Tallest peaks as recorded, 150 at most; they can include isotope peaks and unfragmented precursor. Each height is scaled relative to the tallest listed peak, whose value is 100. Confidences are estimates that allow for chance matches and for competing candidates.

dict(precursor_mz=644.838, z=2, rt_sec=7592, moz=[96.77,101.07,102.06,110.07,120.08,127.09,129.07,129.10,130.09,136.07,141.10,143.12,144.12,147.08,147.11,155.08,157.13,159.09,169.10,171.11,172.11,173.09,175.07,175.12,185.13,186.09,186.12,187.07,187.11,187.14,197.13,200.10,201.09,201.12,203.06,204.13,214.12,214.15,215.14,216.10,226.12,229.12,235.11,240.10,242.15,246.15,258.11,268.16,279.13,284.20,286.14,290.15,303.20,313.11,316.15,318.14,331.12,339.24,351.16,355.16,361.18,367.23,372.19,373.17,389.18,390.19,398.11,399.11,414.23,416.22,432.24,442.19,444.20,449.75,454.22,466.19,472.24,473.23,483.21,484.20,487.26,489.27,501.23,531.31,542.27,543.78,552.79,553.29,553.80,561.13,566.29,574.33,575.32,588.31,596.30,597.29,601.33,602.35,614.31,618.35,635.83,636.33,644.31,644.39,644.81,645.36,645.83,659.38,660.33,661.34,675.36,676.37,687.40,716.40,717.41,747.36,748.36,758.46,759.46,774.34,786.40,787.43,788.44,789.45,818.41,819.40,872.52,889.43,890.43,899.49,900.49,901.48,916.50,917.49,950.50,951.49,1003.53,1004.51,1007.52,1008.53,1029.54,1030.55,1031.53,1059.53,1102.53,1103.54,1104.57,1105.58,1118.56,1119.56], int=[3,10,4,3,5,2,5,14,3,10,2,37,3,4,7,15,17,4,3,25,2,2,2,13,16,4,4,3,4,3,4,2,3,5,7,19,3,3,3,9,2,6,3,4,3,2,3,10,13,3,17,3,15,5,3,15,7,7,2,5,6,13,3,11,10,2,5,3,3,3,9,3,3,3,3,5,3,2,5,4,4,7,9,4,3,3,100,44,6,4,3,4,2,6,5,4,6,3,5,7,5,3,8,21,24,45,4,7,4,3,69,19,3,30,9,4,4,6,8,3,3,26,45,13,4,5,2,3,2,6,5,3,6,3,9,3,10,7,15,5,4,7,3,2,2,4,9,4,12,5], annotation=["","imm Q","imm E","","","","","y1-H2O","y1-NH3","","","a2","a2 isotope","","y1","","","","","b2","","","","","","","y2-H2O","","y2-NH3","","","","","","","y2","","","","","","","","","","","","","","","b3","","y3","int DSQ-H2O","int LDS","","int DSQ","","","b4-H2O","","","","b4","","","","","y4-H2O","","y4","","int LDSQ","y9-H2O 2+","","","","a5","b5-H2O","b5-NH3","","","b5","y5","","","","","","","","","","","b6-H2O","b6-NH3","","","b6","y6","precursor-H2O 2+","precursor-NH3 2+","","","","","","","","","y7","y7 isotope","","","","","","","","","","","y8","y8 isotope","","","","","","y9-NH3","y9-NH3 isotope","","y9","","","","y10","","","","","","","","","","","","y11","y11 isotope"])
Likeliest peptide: GLDSQIGSVEVGK
Reliability: firm
PTMs: none | Molecular formula: C54H93N15O21 | Calculated mass: 1287.6670 Da | Share of listed intensity explained: 36% | Measured neutral mass: 1287.661 Da | Order not shown by the fragments: G1-L2

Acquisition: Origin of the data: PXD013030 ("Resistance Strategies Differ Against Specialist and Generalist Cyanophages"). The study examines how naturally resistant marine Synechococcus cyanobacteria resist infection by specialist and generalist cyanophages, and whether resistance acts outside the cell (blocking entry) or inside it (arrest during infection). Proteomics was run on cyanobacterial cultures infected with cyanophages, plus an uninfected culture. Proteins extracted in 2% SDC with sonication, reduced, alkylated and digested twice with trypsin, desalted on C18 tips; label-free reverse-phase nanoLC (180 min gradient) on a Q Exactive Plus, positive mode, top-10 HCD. Recorded for this sample: organism: Synechococcus; treatment: cyanophage infection. Peptides were generated by digestion with trypsin. Fragmentation by HCD.